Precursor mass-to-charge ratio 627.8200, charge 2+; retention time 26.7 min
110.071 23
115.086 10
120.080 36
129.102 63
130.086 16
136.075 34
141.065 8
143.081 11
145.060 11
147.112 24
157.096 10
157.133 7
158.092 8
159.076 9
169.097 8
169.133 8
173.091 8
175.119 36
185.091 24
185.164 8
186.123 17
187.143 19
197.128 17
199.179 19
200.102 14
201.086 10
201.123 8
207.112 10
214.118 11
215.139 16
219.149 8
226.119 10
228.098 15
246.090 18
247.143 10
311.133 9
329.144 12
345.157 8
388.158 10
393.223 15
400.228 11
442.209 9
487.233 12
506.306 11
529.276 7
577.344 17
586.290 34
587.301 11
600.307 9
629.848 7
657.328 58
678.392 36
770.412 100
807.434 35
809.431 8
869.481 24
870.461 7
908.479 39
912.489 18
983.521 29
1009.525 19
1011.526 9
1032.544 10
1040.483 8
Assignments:
175.119: y1+
393.223: y3+
506.306: y4+
577.344: y5+
678.392: y6+
807.434: y7+
908.479: y8+
1009.525: y9+
145.060: b2+
158.092: y1-NH3+
228.098: b3-H2O+
329.144: b4-H2O+
120.080: Imm-F
Call: SGTTTETALAFR
Match confidence: near certain, 99%
PTMs: none
Formula: C53H87N15O20
Calculated mass: 1253.6252 Da
Cleavages seen: 9 of 11
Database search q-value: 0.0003
Precursor neutral mass: 1253.625 Da

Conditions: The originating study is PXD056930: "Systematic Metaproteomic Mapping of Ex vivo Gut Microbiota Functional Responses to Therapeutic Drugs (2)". Recorded for this sample: organism: human gut metagenome; material: feces (ex vivo cultured gut microbiota). Digestion protease: trypsin. How were the spectra acquired? On Orbitrap Exploris 480, using HCD.